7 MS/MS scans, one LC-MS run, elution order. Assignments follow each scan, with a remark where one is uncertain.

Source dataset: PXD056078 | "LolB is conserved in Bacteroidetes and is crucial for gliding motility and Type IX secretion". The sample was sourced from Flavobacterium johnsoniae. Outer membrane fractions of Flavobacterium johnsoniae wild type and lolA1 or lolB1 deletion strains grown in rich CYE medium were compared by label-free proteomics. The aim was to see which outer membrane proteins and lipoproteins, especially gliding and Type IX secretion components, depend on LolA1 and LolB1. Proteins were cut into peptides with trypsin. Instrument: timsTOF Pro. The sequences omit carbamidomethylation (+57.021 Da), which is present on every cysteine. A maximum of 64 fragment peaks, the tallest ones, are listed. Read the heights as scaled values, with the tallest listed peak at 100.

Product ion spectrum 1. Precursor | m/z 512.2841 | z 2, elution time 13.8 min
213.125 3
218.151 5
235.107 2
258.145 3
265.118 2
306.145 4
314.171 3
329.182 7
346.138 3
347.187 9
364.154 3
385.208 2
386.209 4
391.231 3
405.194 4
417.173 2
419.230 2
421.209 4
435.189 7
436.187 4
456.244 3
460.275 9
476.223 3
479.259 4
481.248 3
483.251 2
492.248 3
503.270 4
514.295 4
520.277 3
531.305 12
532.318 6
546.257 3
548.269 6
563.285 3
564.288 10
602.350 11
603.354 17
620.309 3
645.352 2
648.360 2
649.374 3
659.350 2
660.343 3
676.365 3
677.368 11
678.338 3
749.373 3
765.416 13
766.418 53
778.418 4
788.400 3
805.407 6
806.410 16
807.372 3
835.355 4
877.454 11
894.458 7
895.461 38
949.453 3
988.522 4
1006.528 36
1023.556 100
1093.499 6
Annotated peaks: none made
First choice: unassigned
Seems to contain ions of: KEYAALEAK/2 at m/z 511.78, with y2 218.151, b2 258.145, b3 421.209, y4 460.275, b4 492.248, b5 563.285, y6 602.350, b6 676.365, y7 765.416, b7 805.407, y8 894.458

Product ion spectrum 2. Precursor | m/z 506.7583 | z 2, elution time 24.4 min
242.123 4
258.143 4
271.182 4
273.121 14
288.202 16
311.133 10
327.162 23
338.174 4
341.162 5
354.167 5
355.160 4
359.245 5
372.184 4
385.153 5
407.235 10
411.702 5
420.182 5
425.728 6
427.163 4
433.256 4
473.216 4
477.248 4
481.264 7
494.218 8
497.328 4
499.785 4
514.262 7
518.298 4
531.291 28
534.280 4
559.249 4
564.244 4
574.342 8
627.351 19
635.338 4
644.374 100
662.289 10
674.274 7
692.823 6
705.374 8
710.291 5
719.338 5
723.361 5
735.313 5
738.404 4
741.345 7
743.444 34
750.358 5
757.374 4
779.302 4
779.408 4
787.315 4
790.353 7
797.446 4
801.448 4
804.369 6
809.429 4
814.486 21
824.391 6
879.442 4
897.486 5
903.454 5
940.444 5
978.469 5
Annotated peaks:
| m/z | ion |
|---|---|
| 627.351 | y5 |
| 897.486 | y7 |
| 473.216 | b4 |
| 719.338 | b6 |
First choice: DNRSVFFK
Estimated probability: 45%

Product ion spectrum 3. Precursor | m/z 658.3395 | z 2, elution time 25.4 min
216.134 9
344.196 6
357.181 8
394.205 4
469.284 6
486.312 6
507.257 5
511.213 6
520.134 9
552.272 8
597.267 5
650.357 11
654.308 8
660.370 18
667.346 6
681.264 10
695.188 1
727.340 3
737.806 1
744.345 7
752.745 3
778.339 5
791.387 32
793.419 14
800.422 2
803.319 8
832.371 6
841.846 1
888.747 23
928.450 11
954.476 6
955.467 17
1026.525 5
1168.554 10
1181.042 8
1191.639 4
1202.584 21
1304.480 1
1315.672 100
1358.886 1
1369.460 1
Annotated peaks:
| m/z | ion |
|---|---|
| 486.312 | y4 |
| 660.370 | y6 |
| 954.476 | y8 |
| 1202.584 | y10 |
| 469.284 | y4-NH3 |
| 344.196 | b3-H2O |
| 507.257 | b4-H2O |
| 1315.672 | p |
First choice: ITFYMSSKPNK
Estimated probability: 80%

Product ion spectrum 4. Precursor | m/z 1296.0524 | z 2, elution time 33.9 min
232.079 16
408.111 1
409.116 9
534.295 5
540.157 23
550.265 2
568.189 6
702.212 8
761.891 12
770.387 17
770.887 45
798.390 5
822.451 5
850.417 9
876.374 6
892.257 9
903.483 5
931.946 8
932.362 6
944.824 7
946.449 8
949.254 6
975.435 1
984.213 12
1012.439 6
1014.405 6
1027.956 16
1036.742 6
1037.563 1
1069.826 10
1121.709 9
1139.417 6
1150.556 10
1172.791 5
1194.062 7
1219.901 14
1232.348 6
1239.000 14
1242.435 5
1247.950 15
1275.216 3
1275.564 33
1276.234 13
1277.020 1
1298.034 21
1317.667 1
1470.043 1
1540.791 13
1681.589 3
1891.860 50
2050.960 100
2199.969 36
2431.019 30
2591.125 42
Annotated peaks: none made
First choice: no confident match

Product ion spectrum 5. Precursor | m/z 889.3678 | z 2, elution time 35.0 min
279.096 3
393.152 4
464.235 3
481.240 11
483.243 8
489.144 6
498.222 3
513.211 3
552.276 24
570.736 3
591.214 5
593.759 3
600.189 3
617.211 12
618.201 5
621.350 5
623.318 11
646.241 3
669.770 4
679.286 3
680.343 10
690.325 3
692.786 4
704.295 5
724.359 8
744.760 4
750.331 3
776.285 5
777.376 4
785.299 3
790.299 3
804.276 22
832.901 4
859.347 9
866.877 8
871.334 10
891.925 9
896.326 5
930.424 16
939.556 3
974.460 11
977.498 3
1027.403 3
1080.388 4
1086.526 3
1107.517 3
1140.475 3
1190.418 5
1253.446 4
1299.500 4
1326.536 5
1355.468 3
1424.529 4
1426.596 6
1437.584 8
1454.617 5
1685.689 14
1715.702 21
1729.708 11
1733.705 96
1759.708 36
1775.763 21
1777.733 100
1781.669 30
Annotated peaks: none made
First choice: unidentified

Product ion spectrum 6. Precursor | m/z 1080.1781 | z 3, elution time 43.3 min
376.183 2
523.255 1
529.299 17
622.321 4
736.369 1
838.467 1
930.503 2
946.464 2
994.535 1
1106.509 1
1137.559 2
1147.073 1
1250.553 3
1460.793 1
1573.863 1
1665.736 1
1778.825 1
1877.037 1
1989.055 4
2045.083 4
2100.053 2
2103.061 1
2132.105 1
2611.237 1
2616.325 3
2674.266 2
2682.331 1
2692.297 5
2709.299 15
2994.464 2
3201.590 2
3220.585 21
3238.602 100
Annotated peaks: none made
First choice: unknown
Seems to contain ions of: EFVFVNNGTKPLIITNAQGSCGCTVPTSPK/3 at m/z 1079.54, with b4 523.255, y5 529.299, b5 622.321, b6 736.369, y9 946.464, y12 1250.553

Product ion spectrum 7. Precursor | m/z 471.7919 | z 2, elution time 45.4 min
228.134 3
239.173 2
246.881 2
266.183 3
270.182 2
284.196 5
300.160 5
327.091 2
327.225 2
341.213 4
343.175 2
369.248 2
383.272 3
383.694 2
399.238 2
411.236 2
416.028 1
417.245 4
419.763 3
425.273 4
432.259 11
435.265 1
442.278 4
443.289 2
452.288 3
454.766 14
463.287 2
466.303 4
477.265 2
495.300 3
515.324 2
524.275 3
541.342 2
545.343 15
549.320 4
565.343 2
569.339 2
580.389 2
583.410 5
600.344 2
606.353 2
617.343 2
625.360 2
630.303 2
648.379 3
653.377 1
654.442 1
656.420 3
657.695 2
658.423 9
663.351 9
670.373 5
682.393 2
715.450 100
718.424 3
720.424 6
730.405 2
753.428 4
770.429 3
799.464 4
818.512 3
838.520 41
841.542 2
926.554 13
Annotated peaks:
| m/z | ion |
|---|---|
| 432.259 | y3 |
| 545.343 | y4 |
| 658.423 | y5 |
| 715.450 | y6 |
| 228.134 | b2 |
| 284.196 | int LGL |
| 399.238 | int LWV |
First choice: NLGLLWVK
Estimated probability: 60%